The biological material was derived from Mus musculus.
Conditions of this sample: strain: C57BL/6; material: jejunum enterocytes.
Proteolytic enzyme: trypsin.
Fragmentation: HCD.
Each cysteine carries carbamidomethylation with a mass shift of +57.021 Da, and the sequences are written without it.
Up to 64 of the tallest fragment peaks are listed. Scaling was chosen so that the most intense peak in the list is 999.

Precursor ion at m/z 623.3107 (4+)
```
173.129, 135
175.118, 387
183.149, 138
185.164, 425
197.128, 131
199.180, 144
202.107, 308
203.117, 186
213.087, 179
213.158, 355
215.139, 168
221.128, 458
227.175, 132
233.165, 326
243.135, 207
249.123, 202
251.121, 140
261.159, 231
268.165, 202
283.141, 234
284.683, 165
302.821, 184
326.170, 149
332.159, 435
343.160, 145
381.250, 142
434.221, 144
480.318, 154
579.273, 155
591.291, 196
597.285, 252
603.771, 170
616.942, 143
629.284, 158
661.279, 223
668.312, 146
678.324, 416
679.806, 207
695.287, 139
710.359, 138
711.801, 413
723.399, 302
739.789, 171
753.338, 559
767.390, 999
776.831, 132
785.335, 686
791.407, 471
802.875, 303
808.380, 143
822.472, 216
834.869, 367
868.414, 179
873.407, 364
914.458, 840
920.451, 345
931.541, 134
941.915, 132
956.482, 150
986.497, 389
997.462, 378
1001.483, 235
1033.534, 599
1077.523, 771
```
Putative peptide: GPLLVQDVVFTDEM(ox)AHFDRER (99%)
Elemental formula: C109H168N30O35S
Calculated mass: 2489.2009 Da
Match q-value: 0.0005
Neutral mass: 2489.214 Da
Order taken from the database: G1-L3, E13-E20
Identified fragments: 175.118: y1; 268.165: b3; 381.250: b4; 480.318: b5; 603.771: y9++; 629.284: y10-CH4SO++; 661.279: y10++; 679.806: y11-CH4SO++; 711.801: y11++; 723.399: b7; 753.338: y12-CH4SO++; 776.831: y12-NH3++; 785.335: y12++; 802.875: y13-CH4SO++; 822.472: b8; 834.869: y13++; 941.915: y15++
Likely interfering peptide: LVLELSGEMVR, charge 2, m/z 623.35; its peaks: 213.158: b2; 591.291: y5; 678.324: y6; 791.407: y7; 920.451: y8; 1033.534: y9